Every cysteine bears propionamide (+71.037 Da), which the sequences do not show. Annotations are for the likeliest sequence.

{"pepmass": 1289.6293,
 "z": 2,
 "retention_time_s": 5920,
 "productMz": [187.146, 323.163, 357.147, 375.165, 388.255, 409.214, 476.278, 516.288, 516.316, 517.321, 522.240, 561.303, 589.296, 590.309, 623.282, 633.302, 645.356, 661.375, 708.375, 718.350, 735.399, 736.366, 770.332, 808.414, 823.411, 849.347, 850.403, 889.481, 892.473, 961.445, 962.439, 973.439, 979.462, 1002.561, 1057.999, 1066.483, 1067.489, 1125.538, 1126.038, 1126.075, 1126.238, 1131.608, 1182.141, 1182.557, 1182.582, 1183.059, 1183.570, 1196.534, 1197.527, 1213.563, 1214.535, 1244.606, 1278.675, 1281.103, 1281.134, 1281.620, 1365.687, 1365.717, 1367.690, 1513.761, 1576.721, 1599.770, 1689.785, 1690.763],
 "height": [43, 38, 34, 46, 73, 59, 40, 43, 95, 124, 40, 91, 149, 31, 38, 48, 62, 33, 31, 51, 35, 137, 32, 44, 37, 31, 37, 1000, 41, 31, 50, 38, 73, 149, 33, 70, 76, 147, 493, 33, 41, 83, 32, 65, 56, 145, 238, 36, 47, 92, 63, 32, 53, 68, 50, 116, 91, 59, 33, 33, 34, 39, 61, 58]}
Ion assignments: 388.255 (y3), 516.316 (y4), 645.356 (y5), 889.481 (y7), 1002.561 (y8), 1131.608 (y9), 1278.675 (y10), 1365.717 (y11), 1125.538 (y18^2+), 1182.557 (y19^2+), 589.296 (b5), 736.366 (b6), 850.403 (b7), 979.462 (b8), 1066.483 (b9), 1213.563 (b10), 1576.721 (b13), 1689.785 (b14), 409.214 (b4-NH3), 718.350 (b6-H2O), 961.445 (b8-H2O), 962.439 (b8-NH3), 1196.534 (b10-NH3), 187.146 (a2), 561.303 (a5), 708.375 (a6), 1281.103 (prec-NH3^2+), 375.165 (internal-NPY), 1067.489 (b9 isotope), 1183.059 (y19^2+ isotope), 1183.570 (y19^2+ 2nd isotope), 1197.527 (b10-NH3 isotope)
Peptide: TLNPYFNESFSFEIPFEQIQK (0.99)
Modified residues: none
Share of listed intensity explained: 64%
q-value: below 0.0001
Protein match: Synaptotagmin-2 (SYT2, Q8N9I0)
Protein positions: 332-352
Species: Homo sapiens
Observed mass: 2577.244 Da

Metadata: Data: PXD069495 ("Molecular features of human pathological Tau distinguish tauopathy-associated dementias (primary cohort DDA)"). The biological material was derived from Homo sapiens. Sample details: material: cerebral cortex; clinical group: Alzheimer disease; extract: sarkosyl-insoluble fraction. Peptides were generated by digestion with trypsin. Instrument = timsTOF Pro.